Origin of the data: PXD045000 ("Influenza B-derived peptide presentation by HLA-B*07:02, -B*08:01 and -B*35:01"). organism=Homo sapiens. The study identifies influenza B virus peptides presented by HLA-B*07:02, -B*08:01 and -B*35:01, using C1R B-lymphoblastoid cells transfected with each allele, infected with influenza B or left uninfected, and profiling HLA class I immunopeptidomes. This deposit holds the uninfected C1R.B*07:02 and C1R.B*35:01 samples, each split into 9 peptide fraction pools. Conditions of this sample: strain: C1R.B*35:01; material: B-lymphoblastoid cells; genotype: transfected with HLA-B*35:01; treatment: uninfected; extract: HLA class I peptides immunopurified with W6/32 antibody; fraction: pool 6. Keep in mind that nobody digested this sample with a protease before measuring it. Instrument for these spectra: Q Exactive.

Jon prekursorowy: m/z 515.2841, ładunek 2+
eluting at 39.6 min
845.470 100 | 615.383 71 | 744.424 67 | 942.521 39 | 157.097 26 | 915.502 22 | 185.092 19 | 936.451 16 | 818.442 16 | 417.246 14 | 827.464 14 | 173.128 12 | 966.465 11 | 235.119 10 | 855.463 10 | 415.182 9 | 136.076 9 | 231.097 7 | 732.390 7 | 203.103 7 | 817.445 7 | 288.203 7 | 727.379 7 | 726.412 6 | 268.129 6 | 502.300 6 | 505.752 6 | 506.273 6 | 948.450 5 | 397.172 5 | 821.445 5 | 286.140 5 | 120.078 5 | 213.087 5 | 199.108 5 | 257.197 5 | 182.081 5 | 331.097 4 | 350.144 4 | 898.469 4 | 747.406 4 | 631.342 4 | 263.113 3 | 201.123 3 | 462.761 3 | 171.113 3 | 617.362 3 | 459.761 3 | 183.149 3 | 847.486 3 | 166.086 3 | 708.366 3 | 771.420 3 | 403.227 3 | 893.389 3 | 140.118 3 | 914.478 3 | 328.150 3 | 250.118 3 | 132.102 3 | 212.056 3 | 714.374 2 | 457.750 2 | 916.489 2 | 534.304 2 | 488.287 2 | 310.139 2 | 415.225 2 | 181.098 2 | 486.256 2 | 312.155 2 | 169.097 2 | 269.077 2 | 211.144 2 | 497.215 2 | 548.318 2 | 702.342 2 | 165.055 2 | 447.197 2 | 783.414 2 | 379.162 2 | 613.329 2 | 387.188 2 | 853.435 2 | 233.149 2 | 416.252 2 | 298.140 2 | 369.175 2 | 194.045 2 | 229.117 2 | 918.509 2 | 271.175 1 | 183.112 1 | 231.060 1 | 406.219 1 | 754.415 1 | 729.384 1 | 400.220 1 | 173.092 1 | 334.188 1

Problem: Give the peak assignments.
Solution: 132.102 -> y1 +L; 288.203 -> y2 +R; 417.246 -> y3 +E; 615.383 -> y5 +VV; 744.424 -> y6 +E; 845.470 -> y7 +T; 942.521 -> y8 +P; 185.092 -> b2 +SP; 286.140 -> b3 +T; 415.182 -> b4 +E; 898.469 -> b8; 271.175 -> y2-NH3; 400.220 -> y3-NH3; 726.412 -> y6-H2O; 827.464 -> y7-H2O; 462.761 -> y8-H2O²⁺; 268.129 -> b3-H2O; 397.172 -> b4-H2O; 157.097 -> a2; 387.188 -> a4; 506.273 -> parent-H2O²⁺; 171.113 -> int PT-CO; 181.098 -> int PT-H2O; 199.108 -> int PT; 201.123 -> int EV-CO; 203.103 -> int TE-CO; 213.087 -> int TE-H2O; 229.117 -> int EV; 231.097 -> int TE; 310.139 -> int PTE-H2O; 328.150 -> int PTE

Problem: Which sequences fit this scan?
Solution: SPTEVVERL
Assignment confidence: 99%
Competing matches: none in contention

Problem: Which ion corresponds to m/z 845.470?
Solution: m/z 845.470 is due to y7, that is, the last 7 residues (TEVVERL), charge 1+.